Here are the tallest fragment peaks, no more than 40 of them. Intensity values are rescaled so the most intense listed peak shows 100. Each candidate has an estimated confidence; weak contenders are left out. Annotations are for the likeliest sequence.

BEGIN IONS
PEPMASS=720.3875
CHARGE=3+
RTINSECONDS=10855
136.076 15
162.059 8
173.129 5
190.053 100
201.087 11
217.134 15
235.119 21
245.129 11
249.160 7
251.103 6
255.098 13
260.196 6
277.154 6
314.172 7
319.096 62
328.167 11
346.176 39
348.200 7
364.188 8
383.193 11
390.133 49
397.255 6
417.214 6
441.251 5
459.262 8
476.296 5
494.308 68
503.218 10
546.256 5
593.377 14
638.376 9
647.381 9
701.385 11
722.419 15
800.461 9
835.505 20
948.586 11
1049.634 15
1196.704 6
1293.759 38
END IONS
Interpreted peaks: 260.196 y2 +LK, 397.255 y3 +H, 494.308 y4 +P, 593.377 y5 +V, 722.419 y6 +E, 835.505 y7 +L, 948.586 y8 +L, 1049.634 y9 +T, 1196.704 y10 +F, 1293.759 y11 +P, 647.381 y11^2, 190.053 b1 +(+42.01)-M(+15.99), 319.096 b2 +E, 390.133 b3 +A, 503.218 b4 +L, 476.296 y4-18, 638.376 y11-18^2, 255.098 b2-64, 162.059 a1, 201.087 int(EA), 217.134 int(PF-28), 235.119 int(PH), 245.129 int(PF), 249.160 int(LY-28), 251.103 int(YS), 277.154 int(LY), 314.172 int(EAL), 328.167 int(PFT-18), 346.176 int(PFT), 348.200 int(PHL), 364.188 int(LYS), 459.262 int(IPFT), 701.385 int(PFTLLE), 136.076 immonium Y
Peptide call: (+42.01)-M(+15.99)EALYSIPFTLLEVPHLK
Confidence in the match: 99%
Elemental formula: C102H159N21O28S
Precursor error: +1.0 ppm
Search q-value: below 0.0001
Protein: Oligosaccharyltransferase complex subunit (DPMN_148156, A0A9D4F919)
Neutral mass: 2158.141 Da
Order taken from the database: Y5-I7, L17-K18

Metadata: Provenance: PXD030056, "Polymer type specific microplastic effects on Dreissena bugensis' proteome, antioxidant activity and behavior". Biological source: Dreissena rostriformis bugensis. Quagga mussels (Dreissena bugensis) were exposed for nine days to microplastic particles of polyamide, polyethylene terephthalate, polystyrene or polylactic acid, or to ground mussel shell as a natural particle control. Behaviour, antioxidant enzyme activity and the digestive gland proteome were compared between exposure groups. The sample: material: digestive gland. The protease used was trypsin. The mass spectrometer was Q Exactive HF-X.